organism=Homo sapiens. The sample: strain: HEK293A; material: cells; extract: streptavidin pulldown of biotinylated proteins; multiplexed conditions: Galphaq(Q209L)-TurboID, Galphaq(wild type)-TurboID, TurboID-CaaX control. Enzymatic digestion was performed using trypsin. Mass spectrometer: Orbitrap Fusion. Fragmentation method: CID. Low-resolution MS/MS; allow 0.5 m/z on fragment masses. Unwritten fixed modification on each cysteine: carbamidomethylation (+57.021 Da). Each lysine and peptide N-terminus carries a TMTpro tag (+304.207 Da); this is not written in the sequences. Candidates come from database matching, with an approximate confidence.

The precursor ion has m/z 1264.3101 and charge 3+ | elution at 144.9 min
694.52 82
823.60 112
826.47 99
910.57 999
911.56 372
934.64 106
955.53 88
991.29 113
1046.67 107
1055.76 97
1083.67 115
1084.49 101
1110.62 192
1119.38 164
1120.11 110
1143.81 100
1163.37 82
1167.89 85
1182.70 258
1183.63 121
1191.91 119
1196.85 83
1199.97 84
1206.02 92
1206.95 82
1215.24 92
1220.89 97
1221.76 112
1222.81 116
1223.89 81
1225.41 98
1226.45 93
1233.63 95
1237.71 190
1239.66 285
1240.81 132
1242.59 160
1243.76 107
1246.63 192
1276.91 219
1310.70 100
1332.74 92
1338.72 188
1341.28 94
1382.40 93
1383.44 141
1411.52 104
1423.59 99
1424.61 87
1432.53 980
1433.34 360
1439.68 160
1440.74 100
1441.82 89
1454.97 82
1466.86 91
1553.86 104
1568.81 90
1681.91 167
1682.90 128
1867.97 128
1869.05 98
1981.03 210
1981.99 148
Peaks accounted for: 694.52: y3, 823.60: y4, 910.57: y5, 1110.62: y7, 1239.66: y8, 1338.72: y9, 1466.86: y10, 1553.86: y11, 1055.76: y17 2+, 826.47: b5, 955.53: b6, 1083.67: b7, 1182.70: b8, 1310.70: b9, 1439.68: b10, 1568.81: b11, 1681.91: b12, 1867.97: b14, 934.64: b14 2+, 1981.03: b15, 991.29: b15 2+, 1163.37: b19 2+, 1276.91: b21 2+, 1341.28: b22 2+, 1046.67: y17-H2O 2+, 1432.53: b24-H2O 2+, 911.56: y5 iso1, 1183.63: b8 iso1, 1240.81: y8 iso1, 1440.74: b10 iso1, 1682.90: b12 iso1, 1869.05: b14 iso1, 1981.99: b15 iso1
Match: GTTYVEQVQEELGELGEASQVETVSEENK
Estimated confidence: 99%
Alternatives: none
Modifications: only the fixed ones | Elemental formula: C149[13C]14H262N36[15N]4O62 | Monoisotopic mass: 3789.8929 Da | Precursor mass error: +4.1 ppm | Backbone bonds with an ion: 18 of 28 | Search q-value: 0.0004 | Species: Homo sapiens | Order not shown by the fragments: G1-V5, G13-E14, G16-A18, T23-V24, E27-K29